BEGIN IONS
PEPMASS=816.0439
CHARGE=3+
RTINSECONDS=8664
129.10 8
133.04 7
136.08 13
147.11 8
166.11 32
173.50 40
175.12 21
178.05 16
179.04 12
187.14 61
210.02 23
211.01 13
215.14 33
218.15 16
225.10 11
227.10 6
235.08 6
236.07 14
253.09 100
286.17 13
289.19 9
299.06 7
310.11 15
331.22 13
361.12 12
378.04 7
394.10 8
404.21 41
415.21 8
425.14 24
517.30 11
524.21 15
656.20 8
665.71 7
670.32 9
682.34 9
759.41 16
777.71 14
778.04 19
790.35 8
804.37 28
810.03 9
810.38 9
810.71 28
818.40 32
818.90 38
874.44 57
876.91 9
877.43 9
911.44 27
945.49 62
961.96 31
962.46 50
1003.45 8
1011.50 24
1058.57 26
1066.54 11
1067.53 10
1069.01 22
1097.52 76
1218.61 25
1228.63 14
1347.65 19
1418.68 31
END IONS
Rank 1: DHGDVTADVMC(cam)PILEFEADRR - high
Formula: C102H160N30O36S2 | Monoisotopic mass: 2445.1053 Da | Error: +1.9 ppm | Share of listed intensity explained: 41% | From protein: V-type proton ATPase subunit d 2 (Atp6v0d2, Q80SY3) | Neutral mass: 2445.110 Da | Order taken from the database: D1-H2, A7-D8, V9-D19
Assignments: 133.04 = immonium C(cam), 166.11 = y2^2, 175.12 = y1, 225.10 = a2, 235.08 = b2-H2O, 253.09 = b2, 310.11 = b3, 331.22 = y2, 425.14 = b4, 524.21 = b5, 810.03 = precursor-H2O^3, 818.40 = y13^2, 818.90 = y13^2 13C, 911.44 = y15^2, 961.96 = y16^2, 962.46 = y16^2 13C, 1011.50 = y17^2, 1069.01 = y18^2, 1097.52 = y19^2, 1228.63 = y10-NH3

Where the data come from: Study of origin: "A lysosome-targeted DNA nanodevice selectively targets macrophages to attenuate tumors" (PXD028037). Organism of origin: Mus musculus. Proteins were cut into peptides with trypsin. The mass spectrometer used was Orbitrap Fusion Lumos, with HCD as the fragmentation method.